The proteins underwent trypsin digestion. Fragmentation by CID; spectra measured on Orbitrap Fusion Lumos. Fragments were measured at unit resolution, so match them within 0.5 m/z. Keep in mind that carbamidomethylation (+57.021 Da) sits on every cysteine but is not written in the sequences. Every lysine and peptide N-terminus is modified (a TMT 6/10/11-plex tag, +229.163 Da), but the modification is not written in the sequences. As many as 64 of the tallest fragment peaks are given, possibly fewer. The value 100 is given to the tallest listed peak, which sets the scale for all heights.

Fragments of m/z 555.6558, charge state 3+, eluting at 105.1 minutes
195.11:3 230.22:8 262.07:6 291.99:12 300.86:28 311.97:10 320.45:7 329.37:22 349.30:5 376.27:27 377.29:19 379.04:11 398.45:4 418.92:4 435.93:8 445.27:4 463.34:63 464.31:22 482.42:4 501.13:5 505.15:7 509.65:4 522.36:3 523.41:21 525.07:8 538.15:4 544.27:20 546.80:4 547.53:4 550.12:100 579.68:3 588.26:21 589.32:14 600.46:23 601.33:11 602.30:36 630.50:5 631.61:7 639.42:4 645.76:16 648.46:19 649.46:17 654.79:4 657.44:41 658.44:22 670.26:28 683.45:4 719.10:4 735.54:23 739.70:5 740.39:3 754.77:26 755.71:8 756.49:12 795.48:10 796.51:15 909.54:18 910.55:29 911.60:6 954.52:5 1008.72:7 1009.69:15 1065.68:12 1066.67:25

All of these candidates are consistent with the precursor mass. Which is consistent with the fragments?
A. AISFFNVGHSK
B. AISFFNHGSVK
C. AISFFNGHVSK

The answer is A, AISFFNVGHSK. The b and y ions that match come to 18 for A, 12 for B and 13 for C.

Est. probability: 99%
Explained peaks: 376.27: y1, 463.34: y2, 600.46: y3, 300.86: y3++, 657.44: y4, 329.37: y4++, 756.49: y5, 379.04: y5++, 435.93: y6++, 648.46: b4, 795.48: b5, 398.45: b5++, 909.54: b6, 1008.72: b7, 1065.68: b8, 602.30: b9++, 645.76: b10++, 445.27: y2-H2O, 639.42: y4-H2O, 630.50: b4-H2O, 550.12: precursor-H2O+++, 464.31: y2 iso1, 601.33: y3 iso1, 658.44: y4 iso1